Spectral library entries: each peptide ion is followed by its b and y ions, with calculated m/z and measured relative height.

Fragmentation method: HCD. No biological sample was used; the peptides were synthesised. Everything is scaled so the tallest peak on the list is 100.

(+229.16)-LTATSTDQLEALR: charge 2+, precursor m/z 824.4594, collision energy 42
[
[175.12, 100%] [y1]
[288.20, 13%] [y2]
[343.25, 64%] [b1]
[359.24, 53%] [y3]
[444.30, 40%] [b2]
[488.28, 8%] [y4]
[515.34, 30%] [b3]
[601.37, 7%] [y5]
[616.39, 25%] [b4]
[703.42, 15%] [b5]
[729.43, 57%] [y6]
[804.47, 7%] [b6]
[844.45, 4%] [y7]
[919.49, 26%] [b7]
[945.50, 3%] [y8]
[1032.53, 4%] [y9]
[1047.55, 14%] [b8]
[1133.58, 5%] [y10]
[1160.64, 2%] [b9]
[1204.62, 5%] [y11]
[1289.68, 2%] [b10]
[1305.66, 7%] [y12]
[1473.80, 3%] [b12]
]

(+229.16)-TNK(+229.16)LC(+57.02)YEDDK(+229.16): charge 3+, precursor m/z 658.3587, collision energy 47
[
[331.22, 27%] [b1]
[376.28, 100%] [y1]
[401.76, 22%] [b3^2]
[445.26, 25%] [b2]
[458.31, 10%] [b4^2]
[491.30, 40%] [y2]
[538.32, 13%] [b5^2]
[606.33, 17%] [y3]
[619.85, 2%] [b6^2]
[735.37, 12%] [y4]
[741.89, 4%] [b8^2]
[764.91, 1%] [y8^2]
[799.40, 2%] [b9^2]
[802.52, 5%] [b3]
[821.93, 2%] [y9^2]
[898.44, 8%] [y5]
[915.60, 2%] [b4]
[1058.47, 6%] [y6]
[1171.55, 4%] [y7]
]

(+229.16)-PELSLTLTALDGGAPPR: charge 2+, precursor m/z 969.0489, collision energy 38
[
[175.12, 8%] [y1]
[272.17, 2%] [y2]
[369.22, 20%] [y3]
[440.26, 2%] [y4]
[456.27, 38%] [b2]
[497.28, 2%] [y5]
[554.30, 100%] [y6]
[569.35, 21%] [b3]
[656.38, 20%] [b4]
[669.33, 4%] [y7]
[769.47, 13%] [b5]
[782.42, 3%] [y8]
[853.45, 4%] [y9]
[870.51, 11%] [b6]
[954.50, 8%] [y10]
[983.60, 6%] [b7]
[1067.58, 5%] [y11]
[1084.65, 5%] [b8]
[1155.68, 3%] [b9]
[1168.63, 7%] [y12]
[1268.77, 2%] [b10]
[1281.72, 4%] [y13]
[1368.75, 6%] [y14]
[1383.79, 7%] [b11]
[1481.83, 5%] [y15]
[1497.84, 2%] [b13]
[1568.87, 2%] [b14]
]

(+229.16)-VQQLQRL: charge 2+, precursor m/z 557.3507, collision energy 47
[
[132.10, 9%] [y1]
[288.20, 11%] [y2]
[329.24, 72%] [b1]
[416.26, 15%] [y3]
[457.30, 100%] [b2]
[529.35, 17%] [y4]
[585.36, 90%] [b3]
[657.40, 5%] [y5]
[698.44, 23%] [b4]
[785.46, 10%] [y6]
]

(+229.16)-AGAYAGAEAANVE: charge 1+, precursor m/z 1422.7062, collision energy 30
[
[301.21, 16%] [b1]
[358.23, 12%] [b2]
[361.17, 1%] [y3]
[429.27, 42%] [b3]
[592.33, 69%] [b4]
[663.37, 66%] [b5]
[720.39, 42%] [b6]
[791.42, 55%] [b7]
[920.47, 100%] [b8]
[991.50, 74%] [b9]
[1062.54, 55%] [b10]
[1176.58, 59%] [b11]
[1275.65, 27%] [b12]
]

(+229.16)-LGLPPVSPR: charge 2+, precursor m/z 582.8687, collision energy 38
[
[175.12, 15%] [y1]
[272.17, 13%] [y2]
[326.69, 2%] [y6^2]
[343.25, 24%] [b1]
[359.20, 5%] [y3]
[400.28, 42%] [b2]
[513.36, 100%] [b3]
[555.32, 7%] [y5]
[610.41, 6%] [b4]
[652.38, 60%] [y6]
[765.46, 5%] [y7]
[806.53, 11%] [b6]
[822.48, 31%] [y8]
[893.57, 10%] [b7]
]

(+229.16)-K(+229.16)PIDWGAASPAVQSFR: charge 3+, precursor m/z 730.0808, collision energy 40
[
[175.12, 18%] [y1]
[294.22, 16%] [b1^2]
[322.19, 4%] [y2]
[342.74, 5%] [b2^2]
[399.29, 8%] [b3^2]
[402.72, 2%] [y7^2]
[409.22, 6%] [y3]
[456.80, 100%] [b4^2]
[537.28, 8%] [y4]
[549.84, 7%] [b5^2]
[578.35, 38%] [b6^2]
[587.43, 25%] [b1]
[613.87, 25%] [b7^2]
[636.35, 8%] [y5]
[649.39, 15%] [b8^2]
[692.90, 11%] [b9^2]
[707.38, 10%] [y6]
[776.95, 3%] [b11^2]
[797.56, 2%] [b3]
[804.44, 27%] [y7]
[891.47, 14%] [y8]
[912.59, 10%] [b4]
[962.51, 12%] [y9]
[1033.54, 7%] [y10]
[1090.56, 16%] [y11]
[1155.69, 2%] [b6]
[1226.73, 2%] [b7]
[1276.64, 20%] [y12]
[1391.67, 4%] [y13]
[1601.81, 7%] [y15]
]

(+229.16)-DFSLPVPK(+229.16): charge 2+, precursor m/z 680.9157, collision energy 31
[
[345.20, 23%] [b1]
[376.28, 5%] [y1]
[473.33, 100%] [y2]
[492.27, 12%] [b2]
[572.40, 6%] [y3]
[579.30, 34%] [b3]
[669.45, 92%] [y4]
[692.38, 77%] [b4]
[782.53, 11%] [y5]
[789.43, 9%] [b5]
[869.57, 10%] [y6]
[888.50, 44%] [b6]
[1016.63, 13%] [y7]
]

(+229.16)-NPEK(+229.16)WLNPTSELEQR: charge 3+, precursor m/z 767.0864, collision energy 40
[
[175.12, 61%] [y1]
[303.18, 82%] [y2]
[344.21, 100%] [b1]
[432.22, 9%] [y3]
[441.27, 5%] [b2]
[464.29, 56%] [b4^2]
[480.24, 2%] [y8^2]
[545.30, 34%] [y4]
[557.33, 55%] [b5^2]
[570.31, 27%] [b3]
[613.87, 31%] [b6^2]
[670.89, 70%] [b7^2]
[674.35, 13%] [y5]
[719.42, 6%] [b8^2]
[761.38, 27%] [y6]
[769.94, 9%] [b9^2]
[813.46, 8%] [b10^2]
[862.43, 19%] [y7]
[865.48, 9%] [y12^2]
[877.98, 13%] [b11^2]
[927.57, 13%] [b4]
[934.52, 44%] [b12^2]
[959.48, 95%] [y8]
[978.52, 29%] [y14^2]
[1063.07, 7%] [b14^2]
[1073.52, 55%] [y9]
[1113.65, 6%] [b5]
[1186.61, 32%] [y10]
[1226.73, 4%] [b6]
[1340.77, 7%] [b7]
[1372.69, 21%] [y11]
]

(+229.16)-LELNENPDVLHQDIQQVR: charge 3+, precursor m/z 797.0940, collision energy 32
[
[175.12, 24%] [y1]
[274.19, 8%] [y2]
[343.25, 12%] [b1]
[402.25, 8%] [y3]
[472.30, 24%] [b2]
[512.27, 84%] [y8^2]
[530.30, 16%] [y4]
[568.81, 20%] [y9^2]
[585.38, 24%] [b3]
[618.35, 20%] [y10^2]
[643.39, 40%] [y5]
[699.42, 32%] [b4]
[724.39, 32%] [y12^2]
[752.40, 16%] [b11^2]
[758.42, 52%] [y6]
[781.41, 8%] [y13^2]
[816.43, 12%] [b12^2]
[828.47, 56%] [b5]
[873.95, 20%] [b13^2]
[886.47, 100%] [y7]
[930.49, 8%] [b14^2]
[942.51, 96%] [b6]
[994.52, 8%] [b15^2]
[1023.53, 96%] [y8]
[1058.55, 4%] [b16^2]
[1108.08, 4%] [b17^2]
[1136.62, 40%] [y9]
[1154.59, 52%] [b8]
[1235.69, 12%] [y10]
[1253.66, 28%] [b9]
[1350.71, 8%] [y11]
[1366.74, 28%] [b10]
[1447.77, 12%] [y12]
]

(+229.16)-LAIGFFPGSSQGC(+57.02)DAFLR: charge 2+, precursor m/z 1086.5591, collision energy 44
[
[175.12, 43%] [y1]
[288.20, 7%] [y2]
[343.25, 100%] [b1]
[414.29, 96%] [b2]
[435.27, 6%] [y3]
[506.31, 55%] [y4]
[527.38, 28%] [b3]
[584.40, 50%] [b4]
[621.34, 3%] [y5]
[731.47, 23%] [b5]
[781.37, 1%] [y6]
[838.39, 5%] [y7]
[878.53, 12%] [b6]
[966.45, 2%] [y8]
[1053.48, 3%] [y9]
[1140.51, 2%] [y10]
[1197.53, 3%] [y11]
[1294.58, 12%] [y12]
[1441.65, 3%] [y13]
[1645.74, 3%] [y15]
]

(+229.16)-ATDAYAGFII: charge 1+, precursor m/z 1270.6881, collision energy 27
[
[301.21, 10%] [b1]
[402.26, 7%] [b2]
[517.28, 59%] [b3]
[588.32, 36%] [b4]
[751.38, 69%] [b5]
[822.42, 70%] [b6]
[879.44, 44%] [b7]
[1026.51, 100%] [b8]
[1139.59, 92%] [b9]
]

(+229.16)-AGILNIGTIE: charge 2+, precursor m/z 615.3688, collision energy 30
[
[148.06, 11%] [y1]
[261.14, 42%] [y2]
[301.21, 2%] [b1]
[358.23, 2%] [b2]
[362.19, 3%] [y3]
[419.21, 3%] [y4]
[471.31, 24%] [b3]
[532.30, 3%] [y5]
[584.40, 24%] [b4]
[698.44, 100%] [b5]
[811.52, 27%] [b6]
[868.55, 22%] [b7]
[969.59, 35%] [b8]
]

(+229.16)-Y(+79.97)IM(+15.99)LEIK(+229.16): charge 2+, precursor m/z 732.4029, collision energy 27
[
[376.28, 100%] [y1]
[473.20, 46%] [b1]
[489.36, 67%] [y2]
[586.28, 16%] [b2]
[618.40, 22%] [y3]
[846.40, 17%] [b4]
[878.52, 12%] [y5]
[975.45, 35%] [b5]
[991.61, 13%] [y6]
[1088.53, 31%] [b6]
]